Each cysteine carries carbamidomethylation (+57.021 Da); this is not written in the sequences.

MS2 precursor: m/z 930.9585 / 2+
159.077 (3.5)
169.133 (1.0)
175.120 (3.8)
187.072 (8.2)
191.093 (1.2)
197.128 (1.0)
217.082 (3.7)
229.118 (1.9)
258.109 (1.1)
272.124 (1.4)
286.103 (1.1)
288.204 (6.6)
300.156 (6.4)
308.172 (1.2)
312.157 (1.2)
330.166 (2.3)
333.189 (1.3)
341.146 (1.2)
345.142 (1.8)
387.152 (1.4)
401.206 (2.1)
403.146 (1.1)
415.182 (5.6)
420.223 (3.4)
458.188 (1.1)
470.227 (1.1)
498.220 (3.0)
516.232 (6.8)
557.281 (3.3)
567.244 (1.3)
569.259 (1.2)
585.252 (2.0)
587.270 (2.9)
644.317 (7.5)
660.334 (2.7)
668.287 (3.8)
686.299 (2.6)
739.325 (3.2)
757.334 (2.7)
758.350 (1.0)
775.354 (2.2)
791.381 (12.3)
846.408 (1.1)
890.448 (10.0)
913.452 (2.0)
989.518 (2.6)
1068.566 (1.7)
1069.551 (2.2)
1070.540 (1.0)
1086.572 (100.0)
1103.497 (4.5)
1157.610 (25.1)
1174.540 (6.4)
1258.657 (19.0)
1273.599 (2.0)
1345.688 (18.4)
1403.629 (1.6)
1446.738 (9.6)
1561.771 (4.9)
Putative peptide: DALDTSTAPVVFSHSSAR - 99%
Modifications: none
Formula: C79H125N23O29
Precursor error: +0.6 ppm
Share of listed intensity explained: 84%
Cleavages seen: 15 of 17
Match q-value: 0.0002
From protein: Membrane dipeptidase (Peptidase family M19) (SRIMR7_24930, A0ABY3Z503)
Residues: 202-219
Neutral mass: 1859.902 Da
Order taken from the database: D1-A2, S16-A17
Fragment annotation: 159.077 -> a2, 169.133 -> int(PV-CO), 175.120 -> y1, 187.072 -> b2, 197.128 -> int(PV), 217.082 -> int(DT), 229.118 -> int(LD), 300.156 -> b3, 312.157 -> int(LDT-H2O), 330.166 -> int(LDT), 333.189 -> y3, 401.206 -> int(ALDT), 415.182 -> b4, 420.223 -> y4, 498.220 -> b5-H2O, 516.232 -> b5, 557.281 -> y5, 585.252 -> b6-H2O, 644.317 -> y6, 686.299 -> b7-H2O, 757.334 -> b8-H2O, 775.354 -> b8, 791.381 -> y7, 890.448 -> y8, 989.518 -> y9, 1068.566 -> y10-H2O, 1069.551 -> y10-NH3, 1070.540 -> b11, 1086.572 -> y10, 1157.610 -> y11, 1258.657 -> y12, 1345.688 -> y13, 1446.738 -> y14, 1561.771 -> y15

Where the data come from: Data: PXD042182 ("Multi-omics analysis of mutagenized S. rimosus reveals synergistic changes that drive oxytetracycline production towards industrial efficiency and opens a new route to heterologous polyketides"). Derived from Streptomyces rimosus subsp. rimosus. The sample: material: cells. Digestion: trypsin. Data acquired on Q Exactive HF. Multiply charged fragments may be listed at their singly charged m/z, since the data were charge-deconvoluted.